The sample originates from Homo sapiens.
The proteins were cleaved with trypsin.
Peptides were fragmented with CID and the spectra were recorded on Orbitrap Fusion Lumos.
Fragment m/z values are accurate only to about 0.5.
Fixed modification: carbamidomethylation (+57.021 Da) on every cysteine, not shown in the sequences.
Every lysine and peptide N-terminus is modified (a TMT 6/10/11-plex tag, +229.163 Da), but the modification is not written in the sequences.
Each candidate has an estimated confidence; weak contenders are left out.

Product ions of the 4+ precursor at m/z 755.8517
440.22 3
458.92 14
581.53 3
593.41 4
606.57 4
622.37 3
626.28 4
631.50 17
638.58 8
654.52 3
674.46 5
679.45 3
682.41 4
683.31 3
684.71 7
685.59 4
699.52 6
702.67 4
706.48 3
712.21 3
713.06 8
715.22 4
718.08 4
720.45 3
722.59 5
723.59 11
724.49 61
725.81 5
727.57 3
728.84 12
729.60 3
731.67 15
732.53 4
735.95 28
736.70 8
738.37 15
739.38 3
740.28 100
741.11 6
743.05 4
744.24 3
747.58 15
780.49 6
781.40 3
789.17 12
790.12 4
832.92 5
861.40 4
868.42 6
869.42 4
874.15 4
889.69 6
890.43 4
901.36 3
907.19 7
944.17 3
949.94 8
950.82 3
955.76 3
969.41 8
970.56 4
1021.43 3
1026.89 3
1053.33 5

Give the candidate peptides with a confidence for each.
VKTEPM(+15.99)DADDSNNCTGQNEHQR (0.99)

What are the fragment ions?
m/z 731.67: b9++
m/z 458.92: b4++
m/z 789.17: b10++
m/z 969.41: y8
m/z 868.42: y7
m/z 970.56: y8 isotope
m/z 869.42: y7 isotope
m/z 440.22: y3

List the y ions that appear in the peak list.
y3, y7 and y8.